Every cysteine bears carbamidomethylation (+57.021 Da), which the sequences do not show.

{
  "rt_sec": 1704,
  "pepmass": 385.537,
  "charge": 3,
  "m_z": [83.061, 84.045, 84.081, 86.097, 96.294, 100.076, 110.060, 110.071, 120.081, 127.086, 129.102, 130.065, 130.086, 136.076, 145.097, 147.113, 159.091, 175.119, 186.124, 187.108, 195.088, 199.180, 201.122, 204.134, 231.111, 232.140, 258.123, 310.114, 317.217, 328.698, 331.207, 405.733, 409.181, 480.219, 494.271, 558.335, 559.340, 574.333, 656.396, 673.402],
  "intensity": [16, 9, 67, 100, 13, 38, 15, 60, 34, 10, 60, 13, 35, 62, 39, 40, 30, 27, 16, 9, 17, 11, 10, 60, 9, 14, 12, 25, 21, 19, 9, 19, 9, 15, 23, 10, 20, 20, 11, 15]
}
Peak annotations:
147.113	y1 +K
204.134	y2 +G
317.217	y3 +L
574.333	y5 +AW
673.402	y6 +V
405.733	y7++ +H
129.102	y1-H2O
130.086	y1-NH3
186.124	y2-H2O
187.108	y2-NH3
145.097	a2
195.088	internal GH
258.123	internal AW
310.114	internal DGH
409.181	internal DGHV
84.081	immonium K-NH3
86.097	immonium L/I
110.071	immonium H
159.091	immonium W
Match: ATDGHVAWLGK, 99%
Modified residues: none | Calculated monoisotopic mass: 1153.5880 Da | Explained intensity: 63% | Cleavages seen: 6 of 10 | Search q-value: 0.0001 | From protein: Oligopeptide transport ATP-binding protein OppF (oppF, P77737) | Position in protein: 76-86 | Species: Escherichia coli | Neutral mass: 1153.589 Da | Stretches of unproven order: A1-G4, A7-W8

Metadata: The material is from Escherichia coli. Proteolysis: trypsin. MS/MS on Q Exactive, fragmentation by HCD.